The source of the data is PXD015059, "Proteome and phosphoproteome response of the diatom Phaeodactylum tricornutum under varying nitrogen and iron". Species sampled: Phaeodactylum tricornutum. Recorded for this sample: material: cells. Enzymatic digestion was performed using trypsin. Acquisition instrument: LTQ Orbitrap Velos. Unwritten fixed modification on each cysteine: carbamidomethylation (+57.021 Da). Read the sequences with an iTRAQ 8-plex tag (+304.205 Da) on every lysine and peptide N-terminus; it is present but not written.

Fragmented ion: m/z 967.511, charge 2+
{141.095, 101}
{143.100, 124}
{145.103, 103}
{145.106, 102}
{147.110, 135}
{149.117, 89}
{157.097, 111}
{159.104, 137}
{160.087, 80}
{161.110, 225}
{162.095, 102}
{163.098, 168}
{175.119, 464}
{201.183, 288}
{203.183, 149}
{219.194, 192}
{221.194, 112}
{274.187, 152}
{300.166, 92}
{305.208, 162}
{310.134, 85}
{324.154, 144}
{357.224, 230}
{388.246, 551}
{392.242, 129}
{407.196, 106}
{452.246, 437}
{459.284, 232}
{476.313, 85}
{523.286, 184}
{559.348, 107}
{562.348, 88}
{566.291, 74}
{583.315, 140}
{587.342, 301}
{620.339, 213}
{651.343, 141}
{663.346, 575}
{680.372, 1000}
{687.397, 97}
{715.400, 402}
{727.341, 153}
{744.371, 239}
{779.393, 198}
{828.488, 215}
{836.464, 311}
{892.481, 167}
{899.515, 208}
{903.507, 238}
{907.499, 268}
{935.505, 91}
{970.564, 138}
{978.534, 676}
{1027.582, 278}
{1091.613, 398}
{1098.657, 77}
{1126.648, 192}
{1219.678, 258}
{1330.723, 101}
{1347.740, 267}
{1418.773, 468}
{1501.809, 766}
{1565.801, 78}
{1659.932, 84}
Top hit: M(+15.99)AQQIAAGVPPEM(+15.99)VR [very likely]
PTMs: oxidation on M1 and oxidation on M13 | Monoisotopic mass: 1933.0068 Da | Matched intensity: 56% | Bonds covered: 8 of 14 | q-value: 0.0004 | Protein match: O-acetylhomoserine (PHATRDRAFT_50964, B7G117) | Species: Phaeodactylum tricornutum | Measured neutral mass: 1933.007 Da
Marked peaks: 175.119 = y1; 274.187 = y2; 357.224 = y3-CH4SO; 452.246 = b1; 459.284 = b2-CH4SO; 523.286 = b2; 583.315 = y5-CH4SO; 587.342 = b3-CH4SO; 651.343 = b3; 680.372 = y6-CH4SO; 715.400 = b4-CH4SO; 727.341 = y6-NH3; 744.371 = y6; 779.393 = b4; 828.488 = b5-CH4SO; 836.464 = y8-CH4SO; 892.481 = b5; 907.499 = y9-CH4SO; 935.505 = p-CH4SO++; 970.564 = b7-CH4SO; 978.534 = y10-CH4SO; 1027.582 = b8-CH4SO; 1091.613 = y11-CH4SO; 1126.648 = b9-CH4SO; 1219.678 = y12-CH4SO; 1347.740 = y13-CH4SO; 1418.773 = y14-CH4SO